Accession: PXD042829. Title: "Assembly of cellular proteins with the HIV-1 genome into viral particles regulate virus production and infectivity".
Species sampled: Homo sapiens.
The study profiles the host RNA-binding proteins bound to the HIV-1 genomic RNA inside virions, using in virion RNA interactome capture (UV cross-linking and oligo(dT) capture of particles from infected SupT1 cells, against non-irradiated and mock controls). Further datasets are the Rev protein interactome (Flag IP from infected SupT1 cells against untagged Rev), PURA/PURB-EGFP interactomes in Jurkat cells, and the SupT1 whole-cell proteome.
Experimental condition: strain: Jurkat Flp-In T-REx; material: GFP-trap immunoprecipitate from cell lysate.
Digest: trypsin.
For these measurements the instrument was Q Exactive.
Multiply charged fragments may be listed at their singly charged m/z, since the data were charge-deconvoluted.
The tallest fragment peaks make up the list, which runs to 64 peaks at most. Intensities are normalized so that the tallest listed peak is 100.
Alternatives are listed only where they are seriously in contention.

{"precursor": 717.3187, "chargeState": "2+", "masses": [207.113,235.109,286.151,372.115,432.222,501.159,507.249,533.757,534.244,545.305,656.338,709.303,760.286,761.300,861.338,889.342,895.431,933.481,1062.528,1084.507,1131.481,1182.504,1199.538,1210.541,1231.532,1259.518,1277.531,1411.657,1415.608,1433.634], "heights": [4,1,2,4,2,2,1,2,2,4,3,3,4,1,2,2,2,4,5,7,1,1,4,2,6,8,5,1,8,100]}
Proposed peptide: YADEMKEIQER + a sodium ion in place of a proton (+21.982 Da) (site open)
Match confidence: 0.90
From protein: Transcriptional regulator protein Pur-beta (PURB, Q96QR8) | Organism: Homo sapiens | Measured neutral mass: 1432.623 Da
Ion assignments: y3 at 432.22, y4 at 545.31, y7 at 933.48, y8 at 1062.53, y9 at 1199.54, b2 at 235.11, b3 at 372.12, b4 at 501.16, b6 at 760.29, b7 at 889.34, b10 at 1259.52, y2-H2O at 286.15, y5-H2O at 656.34, y9-NH3 at 1182.50, a2 at 207.11, a7 at 861.34, a10 at 1231.53, p at 1433.63